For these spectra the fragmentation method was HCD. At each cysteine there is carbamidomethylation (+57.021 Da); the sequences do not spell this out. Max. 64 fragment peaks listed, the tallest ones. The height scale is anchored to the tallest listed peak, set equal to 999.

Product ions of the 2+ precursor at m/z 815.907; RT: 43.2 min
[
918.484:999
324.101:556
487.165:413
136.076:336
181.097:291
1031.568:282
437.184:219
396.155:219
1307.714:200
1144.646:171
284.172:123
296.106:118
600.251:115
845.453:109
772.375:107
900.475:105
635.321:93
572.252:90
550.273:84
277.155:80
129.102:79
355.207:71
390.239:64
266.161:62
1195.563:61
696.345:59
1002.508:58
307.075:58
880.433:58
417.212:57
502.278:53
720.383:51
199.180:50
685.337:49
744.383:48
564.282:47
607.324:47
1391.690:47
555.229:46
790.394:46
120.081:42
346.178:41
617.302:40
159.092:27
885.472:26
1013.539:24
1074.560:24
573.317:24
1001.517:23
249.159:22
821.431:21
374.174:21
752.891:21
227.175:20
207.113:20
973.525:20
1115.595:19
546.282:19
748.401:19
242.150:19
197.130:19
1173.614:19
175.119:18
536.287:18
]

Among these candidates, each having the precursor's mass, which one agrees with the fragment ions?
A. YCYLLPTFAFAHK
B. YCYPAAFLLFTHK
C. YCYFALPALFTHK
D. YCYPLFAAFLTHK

Final answer: A, YCYLLPTFAFAHK. Match counts for b and y ions: 13 for A, 5 for B, 5 for C and 5 for D.

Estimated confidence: 99%
Matched peaks: 284.17 is y2, 355.21 is y3, 502.28 is y4, 573.32 is y5, 720.38 is y6, 821.43 is y7, 918.48 is y8, 1031.57 is y9, 1144.65 is y10, 1307.71 is y11, 324.10 is b2, 487.17 is b3, 600.25 is b4, 129.10 is y1-H2O, 266.16 is y2-H2O, 900.48 is y8-H2O, 296.11 is a2, 572.25 is a4, 199.18 is int LL-CO, 227.18 is int LL, 249.16 is int YL-CO, 277.16 is int YL, 346.18 is int PTF, 390.24 is int YLL, 417.21 is int PTFA, 437.18 is int CYL, 550.27 is int CYLL, 564.28 is int PTFAF, 635.32 is int PTFAFA, 120.08 is imm. F, 136.08 is imm. Y